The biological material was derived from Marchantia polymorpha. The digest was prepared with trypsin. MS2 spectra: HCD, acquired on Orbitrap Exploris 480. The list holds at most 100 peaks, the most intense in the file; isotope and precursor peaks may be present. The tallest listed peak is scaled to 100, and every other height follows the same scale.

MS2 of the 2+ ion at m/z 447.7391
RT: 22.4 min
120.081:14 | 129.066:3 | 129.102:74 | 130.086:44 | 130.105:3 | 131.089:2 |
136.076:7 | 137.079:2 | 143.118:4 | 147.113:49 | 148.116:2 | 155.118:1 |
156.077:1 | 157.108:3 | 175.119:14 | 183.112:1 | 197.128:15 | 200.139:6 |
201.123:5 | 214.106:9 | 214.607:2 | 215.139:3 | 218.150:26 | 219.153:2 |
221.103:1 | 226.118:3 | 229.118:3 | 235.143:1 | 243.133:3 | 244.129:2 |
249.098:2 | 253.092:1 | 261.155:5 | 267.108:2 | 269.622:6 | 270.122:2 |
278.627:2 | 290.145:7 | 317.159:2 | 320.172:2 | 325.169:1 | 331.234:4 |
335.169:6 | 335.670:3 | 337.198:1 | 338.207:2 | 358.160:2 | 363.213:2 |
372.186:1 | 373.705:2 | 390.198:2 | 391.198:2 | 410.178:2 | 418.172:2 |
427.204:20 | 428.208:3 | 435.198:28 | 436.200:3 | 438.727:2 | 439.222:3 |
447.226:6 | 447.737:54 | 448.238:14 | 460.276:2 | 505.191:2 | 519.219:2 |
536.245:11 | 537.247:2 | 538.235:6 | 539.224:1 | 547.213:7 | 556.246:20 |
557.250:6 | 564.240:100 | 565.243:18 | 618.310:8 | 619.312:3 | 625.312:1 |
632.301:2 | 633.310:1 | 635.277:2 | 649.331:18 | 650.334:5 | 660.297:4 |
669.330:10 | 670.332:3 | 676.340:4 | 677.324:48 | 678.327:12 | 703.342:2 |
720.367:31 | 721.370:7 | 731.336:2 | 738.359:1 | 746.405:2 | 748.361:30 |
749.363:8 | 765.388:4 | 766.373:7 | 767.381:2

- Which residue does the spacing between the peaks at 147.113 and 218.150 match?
  Gap: 71.037 | Match: alanine (A) | Residue mass: 71.037

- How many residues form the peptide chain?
  7 residues.

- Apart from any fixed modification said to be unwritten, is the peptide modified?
  No.

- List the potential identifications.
    RYDEIAK (confidence 90%)

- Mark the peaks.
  {"147.113": "y(1)", "218.150": "y(2)", "331.234": "y(3)", "460.276": "y(4)", "738.359": "y(6)", "320.172": "b(2)", "435.198": "b(3)", "564.240": "b(4)", "677.324": "b(5)", "748.361": "b(6)", "129.102": "y(1)-H2O", "130.086": "y(1)-NH3", "200.139": "y(2)-H2O", "201.123": "y(2)-NH3", "418.172": "b(3)-NH3", "547.213": "b(4)-NH3", "660.297": "b(5)-NH3", "731.336": "b(6)-NH3", "536.245": "a(4)", "649.331": "a(5)", "720.367": "a(6)", "438.727": "prec-H2O++", "439.222": "prec-NH3++", "447.737": "prec++", "215.139": "int(EI-CO)", "243.133": "int(EI)", "358.160": "int(DEI)", "136.076": "immonium Y", "130.105": "y(1)-H2O M+1", "131.089": "y(1)-NH3 M+1", "137.079": "immonium Y M+1", "148.116": "y(1) M+1", "219.153": "y(2) M+1", "436.200": "b(3) M+1", "448.238": "prec++ M+1", "537.247": "a(4) M+1", "565.243": "b(4) M+1", "650.334": "a(5) M+1", "678.327": "b(5) M+1", "721.370": "a(6) M+1", "749.363": "b(6) M+1"}

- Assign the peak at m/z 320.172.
  What appears at m/z 320.172 is b(2), namely the first 2 residues (RY), charge 1+.

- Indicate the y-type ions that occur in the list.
  y1, y2, y3, y4 and y6.

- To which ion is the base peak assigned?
  It is b(4) at m/z 564.240: the first 4 residues (RYDE), charge 1+.